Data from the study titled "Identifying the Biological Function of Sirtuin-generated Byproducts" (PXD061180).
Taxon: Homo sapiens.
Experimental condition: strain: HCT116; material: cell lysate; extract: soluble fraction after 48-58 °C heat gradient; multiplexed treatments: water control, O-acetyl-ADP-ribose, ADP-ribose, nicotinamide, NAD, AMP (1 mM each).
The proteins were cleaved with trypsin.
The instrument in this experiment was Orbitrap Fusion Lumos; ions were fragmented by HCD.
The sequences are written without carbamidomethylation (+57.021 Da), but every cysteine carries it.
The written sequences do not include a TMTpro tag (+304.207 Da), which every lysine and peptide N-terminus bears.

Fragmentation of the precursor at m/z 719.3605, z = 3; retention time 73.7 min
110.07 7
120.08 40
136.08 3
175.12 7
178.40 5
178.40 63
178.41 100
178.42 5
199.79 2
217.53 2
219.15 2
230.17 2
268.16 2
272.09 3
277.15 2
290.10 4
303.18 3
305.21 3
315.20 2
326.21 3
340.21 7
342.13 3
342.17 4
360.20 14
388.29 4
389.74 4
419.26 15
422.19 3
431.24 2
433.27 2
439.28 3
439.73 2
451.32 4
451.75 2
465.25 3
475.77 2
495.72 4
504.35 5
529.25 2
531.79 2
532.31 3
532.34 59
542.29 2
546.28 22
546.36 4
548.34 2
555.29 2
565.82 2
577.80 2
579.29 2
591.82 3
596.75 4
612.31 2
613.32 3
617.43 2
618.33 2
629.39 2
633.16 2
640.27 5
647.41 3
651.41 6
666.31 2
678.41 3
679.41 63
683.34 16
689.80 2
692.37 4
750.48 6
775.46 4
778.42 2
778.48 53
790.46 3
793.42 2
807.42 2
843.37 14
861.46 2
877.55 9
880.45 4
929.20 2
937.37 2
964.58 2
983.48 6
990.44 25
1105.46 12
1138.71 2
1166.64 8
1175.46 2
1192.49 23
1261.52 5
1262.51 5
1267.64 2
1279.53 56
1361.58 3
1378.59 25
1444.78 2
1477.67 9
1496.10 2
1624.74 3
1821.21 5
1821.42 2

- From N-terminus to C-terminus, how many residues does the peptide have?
  Residues: 15.

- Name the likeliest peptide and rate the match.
  NLFVVSSDFCHWGQR
Estimated probability: 99%

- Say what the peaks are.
  * 175.12 = y_1
* 303.18 = y_2
* 360.20 = y_3
* 546.28 = y_4
* 683.34 = y_5
* 342.17 = y_5^2
* 843.37 = y_6
* 422.19 = y_6^2
* 990.44 = y_7
* 495.72 = y_7^2
* 1105.46 = y_8
* 1192.49 = y_9
* 596.75 = y_9^2
* 1279.53 = y_10
* 640.27 = y_10^2
* 1378.59 = y_11
* 689.80 = y_11^2
* 1477.67 = y_12
* 1624.74 = y_13
* 419.26 = b_1
* 532.34 = b_2
* 679.41 = b_3
* 778.48 = b_4
* 877.55 = b_5
* 964.58 = b_6
* 1166.64 = b_8
* 529.25 = y_4-NH3
* 666.31 = y_5-NH3
* 1175.46 = y_9-NH3
* 1261.52 = y_10-H2O
* 1262.51 = y_10-NH3
* 1361.58 = y_11-NH3
* 504.35 = a_2
* 651.41 = a_3
* 750.48 = a_4
* 272.09 = internal SSD-H2O
* 290.10 = internal SSD
* 110.07 = immonium H
* 120.08 = immonium F
* 305.21 = whole tag

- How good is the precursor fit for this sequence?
  theoretical_mz=719.3604; error=+0.1 ppm.

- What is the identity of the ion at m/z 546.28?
  The signal at m/z 546.28 is annotated y_4: the last 4 residues (WGQR), charge 1+.

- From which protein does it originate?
  Protein MEMO1 (MEMO1, Q9Y316), residues 182 to 196.

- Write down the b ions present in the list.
  b1, b2, b3, b4, b5, b6 and b8.